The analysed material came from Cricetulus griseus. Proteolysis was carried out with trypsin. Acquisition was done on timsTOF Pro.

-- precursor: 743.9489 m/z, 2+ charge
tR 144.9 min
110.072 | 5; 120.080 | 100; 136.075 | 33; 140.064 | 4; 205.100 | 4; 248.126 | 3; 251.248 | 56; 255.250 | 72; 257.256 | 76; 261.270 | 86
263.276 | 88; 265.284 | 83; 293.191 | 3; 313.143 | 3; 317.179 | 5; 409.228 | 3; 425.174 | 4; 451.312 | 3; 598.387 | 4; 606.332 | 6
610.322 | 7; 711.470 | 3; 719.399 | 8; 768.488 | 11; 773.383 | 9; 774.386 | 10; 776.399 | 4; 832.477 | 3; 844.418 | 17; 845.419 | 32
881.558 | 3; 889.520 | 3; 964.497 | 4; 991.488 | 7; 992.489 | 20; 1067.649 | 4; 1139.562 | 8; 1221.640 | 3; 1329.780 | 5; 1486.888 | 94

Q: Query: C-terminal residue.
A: That is lysine (K).

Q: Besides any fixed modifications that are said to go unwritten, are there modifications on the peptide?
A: Yes. Modification entry: a TMTpro tag on the N-terminus and a TMTpro tag on K7.

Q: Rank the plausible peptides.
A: (tmtpro)-DWIGIFK(tmtpro)
Confidence: 99%

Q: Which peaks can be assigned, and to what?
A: immonium F at 120.080, y1 at 451.312, y2 at 598.387, y3 at 711.470, b3 at 719.399, y4 at 768.488, y5 at 881.558, b5 at 889.520, y6 at 1067.649, parent at 1486.888

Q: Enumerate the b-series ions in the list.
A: b3 and b5.

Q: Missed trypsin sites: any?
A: No, none.

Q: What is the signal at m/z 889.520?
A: m/z 889.520 is b5: the first 5 residues (DWIGI), charge 1+.